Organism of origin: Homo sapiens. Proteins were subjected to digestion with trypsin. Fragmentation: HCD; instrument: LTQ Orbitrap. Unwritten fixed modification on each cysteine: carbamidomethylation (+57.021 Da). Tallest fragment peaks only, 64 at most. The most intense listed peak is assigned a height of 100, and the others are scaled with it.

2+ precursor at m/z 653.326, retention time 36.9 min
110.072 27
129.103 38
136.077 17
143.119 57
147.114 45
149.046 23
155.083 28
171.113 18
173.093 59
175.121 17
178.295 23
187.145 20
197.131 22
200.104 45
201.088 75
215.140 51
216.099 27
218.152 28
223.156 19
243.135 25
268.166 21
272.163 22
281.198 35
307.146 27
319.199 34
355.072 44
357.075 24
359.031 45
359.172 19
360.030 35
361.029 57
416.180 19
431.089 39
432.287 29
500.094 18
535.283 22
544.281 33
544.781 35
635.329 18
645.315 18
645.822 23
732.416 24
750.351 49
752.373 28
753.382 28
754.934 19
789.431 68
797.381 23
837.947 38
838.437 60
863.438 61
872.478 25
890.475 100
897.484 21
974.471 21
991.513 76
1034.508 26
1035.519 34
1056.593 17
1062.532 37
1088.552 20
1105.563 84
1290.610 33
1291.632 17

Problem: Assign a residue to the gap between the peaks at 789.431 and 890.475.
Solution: It works out to 101.044, which fits threonine (T) (residue mass 101.048).

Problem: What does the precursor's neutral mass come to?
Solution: 1304.637 Da, which is the difference m/z − 1.00728 multiplied by 2.

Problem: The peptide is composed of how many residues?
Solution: The peptide is 12 residues long.

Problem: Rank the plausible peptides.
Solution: AENTTGNWLTAK
Match confidence: 0.99

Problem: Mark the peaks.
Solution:
y1-H2O	129.103
y1	147.114
a2	173.093
b2	201.088
y2	218.152
y3	319.199
b4	416.180
y4	432.287
y10-H2O^2	544.281
y10-NH3^2	544.781
y6	732.416
y7	789.431
y8	890.475
y10-NH3	1088.552
y10	1105.563

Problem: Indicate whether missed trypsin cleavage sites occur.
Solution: No site was missed.

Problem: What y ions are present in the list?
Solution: y1, y2, y3, y4, y6, y7, y8 and y10.